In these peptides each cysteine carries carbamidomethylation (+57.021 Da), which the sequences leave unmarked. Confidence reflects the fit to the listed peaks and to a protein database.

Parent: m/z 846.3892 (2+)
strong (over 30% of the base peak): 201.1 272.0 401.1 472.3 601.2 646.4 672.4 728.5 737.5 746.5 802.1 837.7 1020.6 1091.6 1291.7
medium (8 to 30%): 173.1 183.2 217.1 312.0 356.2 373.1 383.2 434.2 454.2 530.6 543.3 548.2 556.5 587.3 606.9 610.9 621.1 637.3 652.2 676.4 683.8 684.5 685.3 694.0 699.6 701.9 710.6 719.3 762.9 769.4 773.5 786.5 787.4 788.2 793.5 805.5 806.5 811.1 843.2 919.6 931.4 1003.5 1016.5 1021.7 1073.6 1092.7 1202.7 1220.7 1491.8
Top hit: AEAEAEATNEKNKSEA
Match probability: 99%
Next best: n/a
Modified residues: none
Monoisotopic mass: 1690.7646 Da
Error: -0.4 ppm
Share of listed intensity explained: 73%
Protein's organism: Methylorubrum extorquens
Stretches of unproven order: S14-A16
Matched peaks:
  434.2 y4
  548.2 y5
  676.4 y6
  805.5 y7
  919.6 y8
  1020.6 y9
  1091.6 y10
  1220.7 y11
  610.9 y11++
  1291.7 y12
  646.4 y12++
  1491.8 y14
  746.5 y14++
  811.1 y15++
  201.1 b2
  272.0 b3
  401.1 b4
  472.3 b5
  601.2 b6
  672.4 b7
  773.5 b8
  1016.5 b10
  694.0 b13++
  1003.5 y9-NH3
  1073.6 y10-H2O
  1202.7 y11-H2O
  183.2 b2-H2O
  383.2 b4-H2O
  454.2 b5-H2O
  173.1 a2
  373.1 a4
  737.5 b14++ or y14-H2O++
  802.1 b15++ or y15-H2O++
  837.7 precursor-H2O++
  1021.7 y9 13C
  1092.7 y10 13C

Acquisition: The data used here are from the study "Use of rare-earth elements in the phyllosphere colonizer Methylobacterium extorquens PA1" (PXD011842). The biological material was derived from Methylorubrum extorquens PA1. Recorded for this sample: strain: PA1; material: bacterial cells. The enzyme used for digestion was trypsin. Data were collected with HCD fragmentation on Orbitrap Fusion. Fragment m/z values are accurate only to about 0.5.